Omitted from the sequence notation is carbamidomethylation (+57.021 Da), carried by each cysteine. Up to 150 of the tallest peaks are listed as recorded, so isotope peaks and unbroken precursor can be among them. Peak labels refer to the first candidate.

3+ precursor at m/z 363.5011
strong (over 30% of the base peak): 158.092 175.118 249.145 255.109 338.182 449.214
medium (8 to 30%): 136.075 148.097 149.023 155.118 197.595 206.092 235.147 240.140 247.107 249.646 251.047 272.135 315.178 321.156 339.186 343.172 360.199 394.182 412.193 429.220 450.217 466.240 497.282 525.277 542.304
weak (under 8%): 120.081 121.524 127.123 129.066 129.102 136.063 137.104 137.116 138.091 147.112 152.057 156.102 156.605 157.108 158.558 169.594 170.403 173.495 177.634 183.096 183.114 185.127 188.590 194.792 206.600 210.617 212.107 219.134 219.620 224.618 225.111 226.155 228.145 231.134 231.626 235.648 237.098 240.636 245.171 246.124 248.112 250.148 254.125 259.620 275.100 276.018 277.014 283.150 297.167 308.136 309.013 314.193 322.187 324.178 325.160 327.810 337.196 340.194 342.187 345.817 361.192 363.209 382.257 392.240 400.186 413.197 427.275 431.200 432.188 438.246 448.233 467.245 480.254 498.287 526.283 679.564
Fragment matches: 175.118 y1, 338.182 y2, 169.594 y2²⁺, 466.240 y3, 272.135 b2, 343.172 b3, 157.108 y1-H2O, 158.092 y1-NH3, 321.156 y2-NH3, 448.233 y3-H2O, 449.214 y3-NH3, 225.111 y3-NH3²⁺, 360.199 y6-H3PO4²⁺, 438.246 y7-H3PO4²⁺, 254.125 b2-H2O, 255.109 b2-NH3, 325.160 b3-H2O, 412.193 b4-H3PO4, 206.600 b4-H3PO4²⁺, 525.277 b5-H3PO4, 315.178 a3, 228.145 internal-RA, 136.075 immonium Y, 339.186 y2 iso1, 340.194 y2 iso2, 413.197 b4-H3PO4 iso1, 450.217 y3-NH3 iso1, 467.245 y3 iso1, 526.283 b5-H3PO4 iso1
Assignment: DRAS[Phospho]LQYR
How sure: secure
Close rivals: none in contention
Modifications: phosphorylation on S4 | Chemical formula: C42H70N15O17P | Calculated monoisotopic mass: 1087.4812 Da | Explained intensity: 50% | Backbone bonds with an ion: 5 of 7 | From protein: Inner nuclear membrane protein Man1 (LEMD3, Q9Y2U8) | Residues: 161-168 | Taxon: Homo sapiens | Observed mass: 1087.481 Da

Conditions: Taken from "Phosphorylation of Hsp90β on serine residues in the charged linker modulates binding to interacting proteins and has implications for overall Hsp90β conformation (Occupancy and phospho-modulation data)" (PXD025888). Organism: Homo sapiens. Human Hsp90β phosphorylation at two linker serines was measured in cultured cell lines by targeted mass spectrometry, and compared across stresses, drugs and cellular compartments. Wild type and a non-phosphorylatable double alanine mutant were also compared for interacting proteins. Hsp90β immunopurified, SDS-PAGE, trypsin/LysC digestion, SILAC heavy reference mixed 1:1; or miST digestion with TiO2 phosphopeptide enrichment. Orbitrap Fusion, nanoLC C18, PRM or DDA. Source instrument: Orbitrap Fusion.